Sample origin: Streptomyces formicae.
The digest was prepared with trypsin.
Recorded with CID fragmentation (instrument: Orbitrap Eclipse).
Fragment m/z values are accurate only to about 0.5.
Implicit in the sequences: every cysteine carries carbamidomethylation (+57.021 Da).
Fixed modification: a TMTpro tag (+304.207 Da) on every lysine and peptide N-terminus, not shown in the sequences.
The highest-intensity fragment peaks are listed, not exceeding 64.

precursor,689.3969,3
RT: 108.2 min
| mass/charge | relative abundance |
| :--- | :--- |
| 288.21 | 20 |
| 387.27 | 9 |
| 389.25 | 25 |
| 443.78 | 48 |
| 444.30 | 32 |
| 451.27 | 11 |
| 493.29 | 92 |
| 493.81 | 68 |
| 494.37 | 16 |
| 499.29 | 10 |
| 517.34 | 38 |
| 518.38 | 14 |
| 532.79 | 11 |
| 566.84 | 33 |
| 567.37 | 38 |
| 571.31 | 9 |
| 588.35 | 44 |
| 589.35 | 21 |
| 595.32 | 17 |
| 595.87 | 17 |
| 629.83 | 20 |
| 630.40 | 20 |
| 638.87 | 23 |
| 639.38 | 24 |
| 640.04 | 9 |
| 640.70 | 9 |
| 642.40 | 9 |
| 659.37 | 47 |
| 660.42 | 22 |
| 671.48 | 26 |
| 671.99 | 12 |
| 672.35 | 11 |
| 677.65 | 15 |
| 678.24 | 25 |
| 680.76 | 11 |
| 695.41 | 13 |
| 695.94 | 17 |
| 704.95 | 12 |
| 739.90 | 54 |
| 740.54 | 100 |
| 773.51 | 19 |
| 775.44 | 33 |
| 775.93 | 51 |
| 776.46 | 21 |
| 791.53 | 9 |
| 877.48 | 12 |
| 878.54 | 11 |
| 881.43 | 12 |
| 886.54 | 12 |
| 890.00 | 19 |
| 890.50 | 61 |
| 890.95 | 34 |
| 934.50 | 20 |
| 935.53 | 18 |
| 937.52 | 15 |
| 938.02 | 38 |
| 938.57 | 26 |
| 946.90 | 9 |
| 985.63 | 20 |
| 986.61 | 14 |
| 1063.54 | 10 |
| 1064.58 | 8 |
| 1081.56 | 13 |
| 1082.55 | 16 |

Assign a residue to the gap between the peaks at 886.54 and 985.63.
Peak-to-peak difference 99.09; matches valine (V), residue mass 99.07.

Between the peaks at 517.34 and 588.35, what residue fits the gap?
Measured gap 71.01 versus residue mass 71.04: a match to alanine (A).

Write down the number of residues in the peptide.
Residues: 16.

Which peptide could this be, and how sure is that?
QLVQLVFGSMAAQTLR (0.99)

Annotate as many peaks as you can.
288.21 is y2; 389.25 is y3; 499.29 is y4-H2O; 517.34 is y4; 571.31 is y5-NH3; 588.35 is y5; 589.35 is y5 iso1; 595.32 is b8^2; 642.40 is y6-NH3; 659.37 is y6; 660.42 is y6 iso1; 739.90 is b11^2; 773.51 is b4; 775.93 is b12^2; 877.48 is y8; 886.54 is b5; 890.00 is b14^2; 934.50 is y9; 946.90 is b15^2; 985.63 is b6; 986.61 is b6 iso1; 1081.56 is y10

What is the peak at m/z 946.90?
The peak at m/z 946.90 is b15^2: the first 15 residues (QLVQLVFGSMAAQTL), charge 2+.

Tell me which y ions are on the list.
y2, y3, y4, y5, y6, y8, y9 and y10.

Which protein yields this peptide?
O-methyltransferase, family 2 (KY5_6801, A0A291QJB7), residues 12 to 27.